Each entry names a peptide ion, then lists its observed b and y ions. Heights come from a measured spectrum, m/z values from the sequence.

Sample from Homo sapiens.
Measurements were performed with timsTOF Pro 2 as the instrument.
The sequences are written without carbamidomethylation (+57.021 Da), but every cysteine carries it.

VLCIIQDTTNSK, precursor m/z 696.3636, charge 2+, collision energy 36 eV
348.188	78	y3
373.190	100	b3
486.274	66	b4
550.283	59	y5
599.359	38	b5
665.310	34	y6
727.417	31	b6
793.369	78	y7
906.453	29	y8
1019.537	9	y9
1179.567	44	y10

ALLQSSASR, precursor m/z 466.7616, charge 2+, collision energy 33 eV
262.151	31	y2
333.188	29	y3
420.220	34	y4
426.271	16	b4
507.252	100	y5
635.311	52	y6
748.395	56	y7
861.479	31	y8

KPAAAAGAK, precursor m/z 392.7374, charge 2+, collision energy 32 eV
297.192	86	b3
417.246	86	y5
488.283	100	y6
559.320	59	y7
656.373	98	y8